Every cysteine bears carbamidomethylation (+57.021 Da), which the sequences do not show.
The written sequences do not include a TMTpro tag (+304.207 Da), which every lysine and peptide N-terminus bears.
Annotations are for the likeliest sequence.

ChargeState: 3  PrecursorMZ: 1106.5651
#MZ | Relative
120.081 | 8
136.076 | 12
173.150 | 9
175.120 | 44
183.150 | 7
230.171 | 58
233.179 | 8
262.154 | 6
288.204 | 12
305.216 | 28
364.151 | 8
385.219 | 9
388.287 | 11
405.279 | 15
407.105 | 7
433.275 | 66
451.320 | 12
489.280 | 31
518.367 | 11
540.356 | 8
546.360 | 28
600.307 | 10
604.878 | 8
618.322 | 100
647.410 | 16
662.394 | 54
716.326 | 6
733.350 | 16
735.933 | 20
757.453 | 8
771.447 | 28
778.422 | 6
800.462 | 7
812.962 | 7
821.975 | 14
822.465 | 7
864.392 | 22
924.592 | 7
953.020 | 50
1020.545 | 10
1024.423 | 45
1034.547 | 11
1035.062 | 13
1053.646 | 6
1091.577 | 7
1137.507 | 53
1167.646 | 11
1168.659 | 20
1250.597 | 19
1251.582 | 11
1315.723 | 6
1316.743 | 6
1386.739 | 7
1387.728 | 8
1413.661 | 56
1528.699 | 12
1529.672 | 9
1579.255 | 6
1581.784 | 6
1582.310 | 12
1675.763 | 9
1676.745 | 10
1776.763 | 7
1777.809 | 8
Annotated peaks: imm F = 120.081; imm Y = 136.076; y(1) = 175.120; y(2) = 288.204; intact tag = 305.216; int. TFD = 364.151; y(3)-NH3 = 385.219; a(1) = 405.279; int. CMD = 407.105; b(1) = 433.275; y(4) = 489.280; a(2) = 518.367; b(4)^2 = 540.356; b(2) = 546.360; y(5)-H2O = 600.307; b(5)^2 = 604.878; y(5) = 618.322; b(3) = 647.410; b(6)^2 = 662.394; y(6)-NH3 = 716.326; y(6) = 733.350; b(7)^2 = 735.933; b(8)^2 = 771.447; b(9)-H2O^2 = 812.962; b(9)^2 = 821.975; y(7) = 864.392; b(11)^2 = 953.020; y(8) = 1024.423; b(12)^2 = 1034.547; y(9) = 1137.507; y(10) = 1250.597; y(11) = 1413.661; y(12) = 1528.699; y(13) = 1675.763
Proposed peptide: QITKEDFATFDYILCMDESNLR, 0.99
Modifications: only the fixed ones | Elemental formula: C134[13C]14H231N31[15N]4O46S2 | Intensity explained: 73% | Cleavages seen: 20 of 21 | Protein match: Low molecular weight phosphotyrosine protein phosphatase (Acp1, Q9D358) | Location: 77-98 | Precursor neutral mass: 3316.673 Da | Residues the ladder does not order: S19-N20

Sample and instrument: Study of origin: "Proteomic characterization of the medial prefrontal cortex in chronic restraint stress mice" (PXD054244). Taxon: Mus musculus. Sample details: material: medial prefrontal cortex. Protein cleavage by trypsin. The instrument was Orbitrap Fusion Lumos.